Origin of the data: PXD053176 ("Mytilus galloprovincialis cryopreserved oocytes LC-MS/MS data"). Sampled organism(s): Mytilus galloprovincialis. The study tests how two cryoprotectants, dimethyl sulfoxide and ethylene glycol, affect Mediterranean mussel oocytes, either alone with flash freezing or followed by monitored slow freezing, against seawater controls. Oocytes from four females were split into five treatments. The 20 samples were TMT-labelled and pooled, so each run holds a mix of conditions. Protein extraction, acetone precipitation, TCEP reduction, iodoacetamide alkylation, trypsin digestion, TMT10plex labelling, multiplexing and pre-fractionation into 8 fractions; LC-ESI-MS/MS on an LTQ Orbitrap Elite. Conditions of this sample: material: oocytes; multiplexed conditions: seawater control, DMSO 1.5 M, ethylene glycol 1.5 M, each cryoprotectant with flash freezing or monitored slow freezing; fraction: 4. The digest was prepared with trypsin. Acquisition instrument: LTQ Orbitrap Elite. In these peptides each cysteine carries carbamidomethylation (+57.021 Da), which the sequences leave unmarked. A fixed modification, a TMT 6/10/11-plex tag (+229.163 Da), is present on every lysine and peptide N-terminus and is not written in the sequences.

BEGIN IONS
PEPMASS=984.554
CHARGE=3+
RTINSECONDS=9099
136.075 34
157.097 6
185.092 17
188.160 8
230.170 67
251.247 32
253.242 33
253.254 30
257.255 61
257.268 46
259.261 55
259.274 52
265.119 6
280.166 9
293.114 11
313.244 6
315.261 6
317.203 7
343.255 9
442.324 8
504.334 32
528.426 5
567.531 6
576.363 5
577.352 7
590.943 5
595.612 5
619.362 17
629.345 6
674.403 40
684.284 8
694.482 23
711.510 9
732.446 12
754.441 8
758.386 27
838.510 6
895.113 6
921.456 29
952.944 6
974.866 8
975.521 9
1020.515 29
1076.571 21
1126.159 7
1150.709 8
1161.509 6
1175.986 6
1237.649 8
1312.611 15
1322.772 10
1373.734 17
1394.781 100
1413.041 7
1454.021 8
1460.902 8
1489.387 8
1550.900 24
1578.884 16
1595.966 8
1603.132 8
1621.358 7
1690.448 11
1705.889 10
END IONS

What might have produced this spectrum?
- IVIRPINDEDLAPSITNELDKQ (confidence 0.99)

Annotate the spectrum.
230.17 intact tag, 315.26 a1, 343.26 b1, 442.32 b2, 504.33 y2, 619.36 y3, 684.28 int. PINDED, 694.48 b4-NH3, 711.51 b4, 732.45 y4, 754.44 b11^2, 975.52 y6, 1076.57 y7, 1150.71 b8, 1373.73 y10, 1394.78 b10, 1550.90 a12, 1578.88 b12